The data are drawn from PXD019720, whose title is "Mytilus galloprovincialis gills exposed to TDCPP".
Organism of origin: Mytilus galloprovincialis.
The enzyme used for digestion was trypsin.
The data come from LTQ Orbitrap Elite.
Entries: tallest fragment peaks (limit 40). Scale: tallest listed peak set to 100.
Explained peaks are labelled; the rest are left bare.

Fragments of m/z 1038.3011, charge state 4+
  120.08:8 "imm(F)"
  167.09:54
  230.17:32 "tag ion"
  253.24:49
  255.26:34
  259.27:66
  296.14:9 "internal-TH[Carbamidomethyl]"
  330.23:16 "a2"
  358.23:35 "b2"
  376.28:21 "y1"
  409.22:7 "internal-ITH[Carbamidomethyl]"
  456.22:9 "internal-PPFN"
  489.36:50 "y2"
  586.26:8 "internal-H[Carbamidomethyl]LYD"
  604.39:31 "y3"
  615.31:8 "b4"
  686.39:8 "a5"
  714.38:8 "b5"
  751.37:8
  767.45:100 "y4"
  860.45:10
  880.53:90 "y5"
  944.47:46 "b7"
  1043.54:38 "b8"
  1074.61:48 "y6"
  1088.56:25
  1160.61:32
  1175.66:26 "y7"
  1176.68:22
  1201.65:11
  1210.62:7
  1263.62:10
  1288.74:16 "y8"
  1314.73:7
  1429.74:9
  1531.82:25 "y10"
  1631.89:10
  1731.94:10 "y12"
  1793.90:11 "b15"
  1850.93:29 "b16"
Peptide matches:
1) [TMT6plex]-GAPC[Carbamidomethyl]VTEVPDRPVGEGPPFNLTVNEITH[Carbamidomethyl]LYDLK[TMT6plex]: 0.90
Modifications: a TMT 6/10/11-plex tag on the N-terminus, carbamidomethylation on C4, carbamidomethylation on H28 and a TMT 6/10/11-plex tag on K33 | Chemical formula: C180[13C]8H295N45[15N]2O56S | Theoretical neutral mass: 4149.1611 Da | Intensity explained: 66% | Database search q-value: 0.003 | Order not shown by the fragments: G1-A2, P3-C4, T6-E7, P9-E15, P17-L21, T22-V23, N24-E25